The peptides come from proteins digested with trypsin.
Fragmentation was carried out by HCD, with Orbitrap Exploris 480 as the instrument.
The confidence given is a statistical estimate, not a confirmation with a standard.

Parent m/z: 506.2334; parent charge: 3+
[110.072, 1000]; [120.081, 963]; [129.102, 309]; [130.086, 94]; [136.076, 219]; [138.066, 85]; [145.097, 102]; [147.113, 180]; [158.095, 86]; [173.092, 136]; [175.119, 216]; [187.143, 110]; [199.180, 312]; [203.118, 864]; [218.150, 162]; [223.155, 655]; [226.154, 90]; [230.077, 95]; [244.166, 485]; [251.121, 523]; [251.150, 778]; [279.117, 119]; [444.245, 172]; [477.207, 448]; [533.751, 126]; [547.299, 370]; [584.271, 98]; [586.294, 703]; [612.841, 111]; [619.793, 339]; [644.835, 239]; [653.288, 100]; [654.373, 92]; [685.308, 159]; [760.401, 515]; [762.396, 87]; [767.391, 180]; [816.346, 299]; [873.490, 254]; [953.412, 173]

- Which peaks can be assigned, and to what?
  175.119 y1, 586.294 y5, 816.346 y7, 953.412 y8, 477.207 y8^2, 533.751 y9^2, 584.271 y10^2, 619.793 y11^2, 685.308 y12^2, 279.117 b2, 158.095 y1-NH3, 251.121 a2, 145.097 AT-CO internal, 173.092 AT internal, 223.155 LH-CO internal, 251.150 LH internal, 110.072 imm H, 120.081 imm F

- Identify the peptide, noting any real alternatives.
  1. FMATLHDDPQGER (99%)

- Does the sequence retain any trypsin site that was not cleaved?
  No missed sites.

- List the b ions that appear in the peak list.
  b2.

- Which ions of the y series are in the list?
  y1, y5, y7, y8, y9, y10, y11 and y12.